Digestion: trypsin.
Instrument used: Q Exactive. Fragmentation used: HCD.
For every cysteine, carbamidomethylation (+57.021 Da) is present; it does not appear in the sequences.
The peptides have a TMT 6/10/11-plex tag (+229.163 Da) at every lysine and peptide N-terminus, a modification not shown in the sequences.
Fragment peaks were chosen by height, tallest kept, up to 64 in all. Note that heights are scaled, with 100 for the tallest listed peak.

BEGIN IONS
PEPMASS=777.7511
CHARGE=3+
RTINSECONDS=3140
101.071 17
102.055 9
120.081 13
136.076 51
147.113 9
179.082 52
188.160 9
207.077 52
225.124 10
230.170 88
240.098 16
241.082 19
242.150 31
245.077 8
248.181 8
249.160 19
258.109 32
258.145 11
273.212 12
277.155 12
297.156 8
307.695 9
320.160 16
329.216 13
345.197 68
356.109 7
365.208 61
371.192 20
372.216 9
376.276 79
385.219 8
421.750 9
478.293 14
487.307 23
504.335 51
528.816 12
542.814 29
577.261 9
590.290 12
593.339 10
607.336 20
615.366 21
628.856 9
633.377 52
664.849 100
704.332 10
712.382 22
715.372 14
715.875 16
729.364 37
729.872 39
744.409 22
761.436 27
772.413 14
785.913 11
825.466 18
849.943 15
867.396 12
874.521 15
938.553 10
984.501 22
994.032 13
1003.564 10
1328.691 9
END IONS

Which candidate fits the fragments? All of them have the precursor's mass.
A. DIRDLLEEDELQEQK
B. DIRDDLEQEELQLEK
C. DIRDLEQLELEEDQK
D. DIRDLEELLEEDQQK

(A)

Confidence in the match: 99%
Matched peaks:
376.276: y1
504.335: y2
633.377: y3
761.436: y4
874.521: y5
1003.564: y6
994.032: y14++
345.197: b1
307.695: b3++
365.208: b4++
421.750: b5++
478.293: b6++
542.814: b7++
607.336: b8++
1328.691: b9
664.849: b9++
729.364: b10++
785.913: b11++
849.943: b12++
487.307: y2-NH3
615.366: y3-H2O
744.409: y4-NH3
372.216: y4-H2O++
712.382: b4-NH3
825.466: b5-NH3
938.553: b6-NH3
240.098: internal QE-H2O
242.150: internal LQ
245.077: internal ED
258.109: internal QE
371.192: internal ELQ
385.219: internal IRD
101.071: imm Q
102.055: imm E
230.170: whole tag
729.872: b10++ M+1